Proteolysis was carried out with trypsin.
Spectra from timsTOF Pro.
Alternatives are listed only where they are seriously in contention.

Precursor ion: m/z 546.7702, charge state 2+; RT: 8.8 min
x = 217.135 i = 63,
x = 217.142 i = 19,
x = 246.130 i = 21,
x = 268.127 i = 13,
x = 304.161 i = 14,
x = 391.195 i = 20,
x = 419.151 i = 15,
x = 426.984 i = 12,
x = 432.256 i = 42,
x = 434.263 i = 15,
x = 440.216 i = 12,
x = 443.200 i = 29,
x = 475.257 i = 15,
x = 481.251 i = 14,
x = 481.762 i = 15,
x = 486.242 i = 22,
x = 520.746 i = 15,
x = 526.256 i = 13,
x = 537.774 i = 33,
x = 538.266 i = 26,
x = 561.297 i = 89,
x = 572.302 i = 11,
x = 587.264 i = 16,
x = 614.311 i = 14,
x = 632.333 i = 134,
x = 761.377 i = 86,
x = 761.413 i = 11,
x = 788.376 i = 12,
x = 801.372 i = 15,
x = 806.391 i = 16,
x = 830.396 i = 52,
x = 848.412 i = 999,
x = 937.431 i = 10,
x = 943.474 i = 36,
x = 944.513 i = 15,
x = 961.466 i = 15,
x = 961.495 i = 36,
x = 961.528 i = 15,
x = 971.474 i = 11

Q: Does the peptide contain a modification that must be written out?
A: No modification to report.

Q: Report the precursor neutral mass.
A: Neutral mass: 1091.526 Da; formula: (m/z − 1.00728) × 2.

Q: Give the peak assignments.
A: 304.161 is y2; 432.256 is y3; 561.297 is y4; 632.333 is y5; 761.377 is y6; 848.412 is y7; 961.495 is y8; 481.251 is y8^2+; 830.396 is y7-H2O; 943.474 is y8-H2O; 443.200 is b4-H2O; 217.135 is a2

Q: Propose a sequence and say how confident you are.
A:
* MISEAEKER - firm, 99%